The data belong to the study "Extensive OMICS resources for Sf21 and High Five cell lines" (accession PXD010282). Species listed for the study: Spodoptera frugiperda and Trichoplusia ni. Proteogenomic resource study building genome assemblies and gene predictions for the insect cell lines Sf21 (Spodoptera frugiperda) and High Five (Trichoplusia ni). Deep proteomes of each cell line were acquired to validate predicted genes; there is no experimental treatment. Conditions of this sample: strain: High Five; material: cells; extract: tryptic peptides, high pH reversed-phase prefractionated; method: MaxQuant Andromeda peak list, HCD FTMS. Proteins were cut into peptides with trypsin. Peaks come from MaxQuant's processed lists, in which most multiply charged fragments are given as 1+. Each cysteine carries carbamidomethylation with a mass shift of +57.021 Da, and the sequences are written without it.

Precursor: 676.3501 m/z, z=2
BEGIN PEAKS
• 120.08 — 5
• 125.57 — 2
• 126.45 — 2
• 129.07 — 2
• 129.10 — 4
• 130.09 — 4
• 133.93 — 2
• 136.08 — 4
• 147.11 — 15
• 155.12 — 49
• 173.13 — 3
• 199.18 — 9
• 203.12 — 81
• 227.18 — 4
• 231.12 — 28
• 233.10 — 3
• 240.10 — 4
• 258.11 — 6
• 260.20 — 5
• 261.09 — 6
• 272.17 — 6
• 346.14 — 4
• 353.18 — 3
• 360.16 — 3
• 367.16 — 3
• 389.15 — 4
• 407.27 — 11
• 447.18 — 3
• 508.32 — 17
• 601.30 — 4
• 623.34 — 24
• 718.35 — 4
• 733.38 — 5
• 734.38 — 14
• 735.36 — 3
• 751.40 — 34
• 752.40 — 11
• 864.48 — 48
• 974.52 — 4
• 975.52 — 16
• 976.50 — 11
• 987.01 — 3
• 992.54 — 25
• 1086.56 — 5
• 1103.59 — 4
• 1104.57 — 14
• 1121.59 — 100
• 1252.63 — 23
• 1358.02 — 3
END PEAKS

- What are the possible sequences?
  VMEQLQDTFLK - very high

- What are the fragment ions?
  120.08 [imm. F], 129.10 [y1-H2O], 130.09 [y1-NH3], 147.11 [y1], 203.12 [a2], 231.12 [b2], 233.10 [internal ME-CO], 240.10 [internal EQ-H2O], 258.11 [internal EQ], 260.20 [y2], 261.09 [internal ME], 360.16 [b3], 389.15 [internal MEQ], 407.27 [y3], 508.32 [y4], 601.30 [b5], 623.34 [y5], 734.38 [y6-NH3], 751.40 [y6], 864.48 [y7], 974.52 [y8-H2O], 975.52 [y8-NH3], 992.54 [y8], 1103.59 [y9-H2O], 1121.59 [y9], 1252.63 [y10]

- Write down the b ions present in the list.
  b2, b3 and b5.

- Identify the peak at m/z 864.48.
  m/z 864.48 corresponds to y7, i.e. the last 7 residues (LQDTFLK), charge 1+.

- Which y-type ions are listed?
  y1, y2, y3, y4, y5, y6, y7, y8, y9 and y10.

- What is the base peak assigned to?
  The signal at m/z 1121.59 corresponds to y9, namely the last 9 residues (EQLQDTFLK), charge 1+.